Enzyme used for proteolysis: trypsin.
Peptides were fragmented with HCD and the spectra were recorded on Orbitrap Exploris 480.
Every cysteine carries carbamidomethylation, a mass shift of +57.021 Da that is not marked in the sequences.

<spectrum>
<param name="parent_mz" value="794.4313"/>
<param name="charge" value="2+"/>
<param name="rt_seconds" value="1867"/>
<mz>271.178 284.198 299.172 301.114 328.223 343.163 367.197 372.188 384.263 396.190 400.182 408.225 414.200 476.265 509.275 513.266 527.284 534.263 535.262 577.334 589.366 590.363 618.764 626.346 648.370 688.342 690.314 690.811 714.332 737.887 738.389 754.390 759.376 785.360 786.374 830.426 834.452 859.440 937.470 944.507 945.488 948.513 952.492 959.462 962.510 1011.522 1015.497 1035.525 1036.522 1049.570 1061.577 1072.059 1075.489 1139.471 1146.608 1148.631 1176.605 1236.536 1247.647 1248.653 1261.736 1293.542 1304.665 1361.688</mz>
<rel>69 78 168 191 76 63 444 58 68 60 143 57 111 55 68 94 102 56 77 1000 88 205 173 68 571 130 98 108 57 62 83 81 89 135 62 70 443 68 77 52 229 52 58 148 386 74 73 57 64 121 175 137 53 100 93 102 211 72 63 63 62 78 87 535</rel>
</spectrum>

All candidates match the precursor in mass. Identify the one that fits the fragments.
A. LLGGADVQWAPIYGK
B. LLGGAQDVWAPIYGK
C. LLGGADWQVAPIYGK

A fits best.

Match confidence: 99%
Assignments: 284.198 = b3, 299.172 = int(LGGA), 301.114 = int(GGAD), 343.163 = int(DVQ), 367.197 = y3, 414.200 = int(ADVQ), 509.275 = b6-H2O, 527.284 = b6, 577.334 = y5, 626.346 = b7, 648.370 = y6, 737.887 = y14²⁺, 738.389 = y14²⁺ M+1, 834.452 = y7, 945.488 = y8-NH3, 962.510 = y8, 1011.522 = b10, 1061.577 = y9, 1176.605 = y10, 1247.647 = y11, 1248.653 = y11 M+1, 1304.665 = y12, 1361.688 = y13